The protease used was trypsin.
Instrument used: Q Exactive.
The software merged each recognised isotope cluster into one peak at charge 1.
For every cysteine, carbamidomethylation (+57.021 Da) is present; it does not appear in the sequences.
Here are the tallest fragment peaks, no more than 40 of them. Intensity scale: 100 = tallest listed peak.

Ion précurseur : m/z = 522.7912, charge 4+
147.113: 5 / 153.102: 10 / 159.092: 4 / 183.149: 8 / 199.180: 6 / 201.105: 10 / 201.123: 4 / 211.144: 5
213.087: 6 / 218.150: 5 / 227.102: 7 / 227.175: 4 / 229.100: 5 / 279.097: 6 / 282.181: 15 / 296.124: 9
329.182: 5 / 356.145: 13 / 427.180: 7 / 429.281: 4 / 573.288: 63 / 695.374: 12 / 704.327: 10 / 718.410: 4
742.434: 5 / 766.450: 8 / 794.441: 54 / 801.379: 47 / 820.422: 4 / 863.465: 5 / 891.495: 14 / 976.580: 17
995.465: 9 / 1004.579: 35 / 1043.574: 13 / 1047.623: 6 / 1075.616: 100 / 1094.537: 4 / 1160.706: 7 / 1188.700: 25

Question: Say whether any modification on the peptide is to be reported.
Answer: No, none to report.

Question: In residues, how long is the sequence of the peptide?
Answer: 19 residues.

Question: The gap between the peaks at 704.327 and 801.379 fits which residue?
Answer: The gap comes to 97.052. The residue that fits is proline (P), residue mass 97.053.

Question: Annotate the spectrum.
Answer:
- y1, 147.113
- int. PI-CO, 183.149
- int. PM-CO, 201.105
- y2-NH3, 201.123
- int. PI, 211.144
- y2, 218.150
- int. PE, 227.102
- int. PM, 229.100
- int. PIA, 282.181
- y3-H2O, 329.182
- int. PEE, 356.145
- int. PEEA, 427.180
- y5, 573.288
- b6, 695.374
- y6, 704.327
- a7, 766.450
- b7, 794.441
- y7, 801.379
- b8, 891.495
- a9, 976.580
- b9, 1004.579
- a10, 1047.623
- b10, 1075.616
- a11, 1160.706
- b11, 1188.700

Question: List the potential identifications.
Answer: VLHHAHVPIAIVPMPEEAK [near certain]